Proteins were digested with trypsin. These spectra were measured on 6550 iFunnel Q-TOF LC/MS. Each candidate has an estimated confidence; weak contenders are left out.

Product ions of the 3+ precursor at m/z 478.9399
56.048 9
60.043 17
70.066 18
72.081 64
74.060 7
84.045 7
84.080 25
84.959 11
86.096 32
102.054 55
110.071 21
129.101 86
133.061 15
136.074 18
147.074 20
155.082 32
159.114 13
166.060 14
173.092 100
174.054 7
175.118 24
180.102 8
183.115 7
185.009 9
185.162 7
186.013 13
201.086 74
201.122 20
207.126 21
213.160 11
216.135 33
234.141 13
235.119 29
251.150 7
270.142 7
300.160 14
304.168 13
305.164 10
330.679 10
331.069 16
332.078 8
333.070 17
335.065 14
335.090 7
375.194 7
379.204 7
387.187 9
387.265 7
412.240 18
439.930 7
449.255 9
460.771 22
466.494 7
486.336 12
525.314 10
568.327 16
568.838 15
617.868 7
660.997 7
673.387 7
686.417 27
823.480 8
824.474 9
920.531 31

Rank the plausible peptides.
AEVSKPHAEVVLR
Estimated probability: 99%
Could also be: nothing close

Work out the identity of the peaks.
{"immonium P": 70.066, "immonium V": 72.081, "immonium E-H2O": 84.045, "immonium K-NH3": 84.080, "immonium L/I": 86.096, "immonium E": 102.054, "immonium H": 110.071, "a2": 173.092, "y1": 175.118, "internal VL-CO": 185.162, "b2": 201.086, "internal VL": 213.160, "internal SK": 216.135, "internal PH": 235.119, "b3": 300.160, "b7²⁺": 375.194, "b4": 387.187, "y3": 387.265, "y7²⁺": 412.240, "y8²⁺": 460.771, "y4": 486.336, "y10²⁺": 568.327, "y11²⁺": 617.868, "y12-H2O²⁺": 673.387, "y6": 686.417, "y7": 823.480, "y8": 920.531}

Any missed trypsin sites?
Missed cleavages: none.